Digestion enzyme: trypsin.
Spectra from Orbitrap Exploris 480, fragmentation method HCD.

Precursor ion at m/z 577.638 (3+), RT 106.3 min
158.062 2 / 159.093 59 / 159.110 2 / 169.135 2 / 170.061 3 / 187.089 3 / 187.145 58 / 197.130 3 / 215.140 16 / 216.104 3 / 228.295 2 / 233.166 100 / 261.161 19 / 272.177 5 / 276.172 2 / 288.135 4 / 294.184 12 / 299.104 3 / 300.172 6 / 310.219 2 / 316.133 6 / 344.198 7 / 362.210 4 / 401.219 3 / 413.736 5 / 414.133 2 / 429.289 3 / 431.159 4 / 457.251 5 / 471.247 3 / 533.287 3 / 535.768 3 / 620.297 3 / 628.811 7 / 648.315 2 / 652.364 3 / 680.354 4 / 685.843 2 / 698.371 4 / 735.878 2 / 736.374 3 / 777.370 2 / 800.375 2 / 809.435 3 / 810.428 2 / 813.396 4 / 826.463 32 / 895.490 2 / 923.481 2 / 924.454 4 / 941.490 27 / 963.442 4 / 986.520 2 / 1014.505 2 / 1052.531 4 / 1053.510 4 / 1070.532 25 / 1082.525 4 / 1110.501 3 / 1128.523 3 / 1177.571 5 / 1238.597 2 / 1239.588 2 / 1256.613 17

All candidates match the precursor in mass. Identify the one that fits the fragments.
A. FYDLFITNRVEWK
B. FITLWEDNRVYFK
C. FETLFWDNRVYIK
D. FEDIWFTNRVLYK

The answer is FITLWEDNRVYFK, option B. For the b and y ions, the match counts are 1 for A, 13 for B, 0 for C and 0 for D.

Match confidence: 0.99
Assigned peaks:
- immonium W, 159.093
- int(IT-CO), 187.145
- int(IT-H2O), 197.130
- int(IT), 215.140
- a2, 233.166
- b2, 261.161
- int(LW-CO), 272.177
- y2-H2O, 276.172
- int(WE-CO), 288.135
- y2, 294.184
- int(LW), 300.172
- int(WE), 316.133
- b3-H2O, 344.198
- b3, 362.210
- int(TLW), 401.219
- y6++, 413.736
- int(WED), 431.159
- y3, 457.251
- y7++, 471.247
- int(NRVY), 533.287
- y8++, 535.768
- y9-NH3++, 620.297
- y9++, 628.811
- y11++, 735.878
- y11++ isotope, 736.374
- y6-NH3, 809.435
- y6, 826.463
- y7-H2O, 923.481
- y7-NH3, 924.454
- y7, 941.490
- y8-H2O, 1052.531
- y8-NH3, 1053.510
- y8, 1070.532
- y9-H2O, 1238.597
- y9-NH3, 1239.588
- y9, 1256.613